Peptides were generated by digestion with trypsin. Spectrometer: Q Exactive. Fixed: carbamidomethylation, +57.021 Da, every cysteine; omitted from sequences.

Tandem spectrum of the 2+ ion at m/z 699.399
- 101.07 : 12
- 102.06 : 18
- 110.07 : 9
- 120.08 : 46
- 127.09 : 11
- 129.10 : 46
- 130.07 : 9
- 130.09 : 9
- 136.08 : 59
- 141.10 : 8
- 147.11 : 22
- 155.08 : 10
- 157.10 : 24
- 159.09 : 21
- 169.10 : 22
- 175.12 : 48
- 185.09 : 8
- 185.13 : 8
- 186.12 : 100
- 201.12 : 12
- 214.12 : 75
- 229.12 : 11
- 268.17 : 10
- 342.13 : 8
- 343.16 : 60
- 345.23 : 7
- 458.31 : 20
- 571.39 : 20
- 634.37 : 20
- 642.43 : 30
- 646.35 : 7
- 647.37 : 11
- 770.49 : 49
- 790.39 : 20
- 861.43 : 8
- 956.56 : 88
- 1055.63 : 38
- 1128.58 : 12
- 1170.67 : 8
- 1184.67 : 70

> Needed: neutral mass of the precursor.
Using (m/z − 1.00728) × 2, the mass is 1396.783 Da.

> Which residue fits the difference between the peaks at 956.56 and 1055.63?
The residue mass of valine (V) is 99.07, which matches the gap of 99.07.

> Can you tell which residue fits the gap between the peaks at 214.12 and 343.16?
Measured gap 129.04 versus residue mass 129.04: a match to glutamate (E).

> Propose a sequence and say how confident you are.
NVEVWQALLAVR, very high, 99%

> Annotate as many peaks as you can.
175.12 (y1+), 345.23 (y3+), 458.31 (y4+), 571.39 (y5+), 642.43 (y6+), 770.49 (y7+), 956.56 (y8+), 1055.63 (y9+), 1184.67 (y10+), 214.12 (b2+), 343.16 (b3+), 186.12 (a2+), 185.13 (AL internal), 201.12 (VE-CO internal), 229.12 (VE internal), 101.07 (imm. Q), 102.06 (imm. E), 159.09 (imm. W)

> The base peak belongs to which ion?
The m/z 186.12 peak is a2+, meaning the first 2 residues (NV), charge 1+, minus CO.

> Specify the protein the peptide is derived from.
Serine/threonine-protein kinase TOR (Sh102H05_g0210, A0A1L2JME8, Saccharum hybrid), residues 1577 to 1588 (other genes whose proteins hold it: 6).